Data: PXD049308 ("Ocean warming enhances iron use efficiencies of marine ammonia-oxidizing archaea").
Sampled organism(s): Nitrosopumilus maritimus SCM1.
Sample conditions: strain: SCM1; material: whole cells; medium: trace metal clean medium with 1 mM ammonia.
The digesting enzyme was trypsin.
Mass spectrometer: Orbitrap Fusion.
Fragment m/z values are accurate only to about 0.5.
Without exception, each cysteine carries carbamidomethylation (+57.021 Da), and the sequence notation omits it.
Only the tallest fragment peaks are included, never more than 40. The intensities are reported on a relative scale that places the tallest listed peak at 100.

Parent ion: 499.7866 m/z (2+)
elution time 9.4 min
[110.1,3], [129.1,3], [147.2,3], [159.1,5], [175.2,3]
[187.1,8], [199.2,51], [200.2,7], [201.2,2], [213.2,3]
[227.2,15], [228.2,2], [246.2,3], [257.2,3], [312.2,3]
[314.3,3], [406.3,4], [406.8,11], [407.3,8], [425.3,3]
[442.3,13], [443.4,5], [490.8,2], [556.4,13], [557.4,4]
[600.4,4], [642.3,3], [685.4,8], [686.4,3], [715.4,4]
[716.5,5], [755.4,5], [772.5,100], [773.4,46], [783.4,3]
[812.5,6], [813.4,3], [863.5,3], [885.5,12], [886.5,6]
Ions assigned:
175.2,y1 +R
246.2,y2 +A
442.3,y4 +PV
556.4,y5 +N
685.4,y6 +E
772.5,y7 +S
885.5,y8 +I
227.2,b2 +II
314.3,b3 +S
557.4,b5 +EN
755.4,y7-NH3
199.2,a2
490.8,precursor-H2O++
686.4,y6 isotope
773.4,y7 isotope
886.5,y8 isotope
First choice: IISENPVAR
Est. probability: 99%
PTMs: none; Elemental formula: C43H75N13O14; Error: +3.0 ppm; Matched intensity: 74%; Bonds covered: 7 of 8; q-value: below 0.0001; Protein: Zn-dependent hydrolase of the beta-lactamase fold-like protein (Nmar_0163, A9A1T8); Species: Nitrosopumilus maritimus; Neutral mass: 997.559 Da; Order not fixed by the main ion series: P6-V7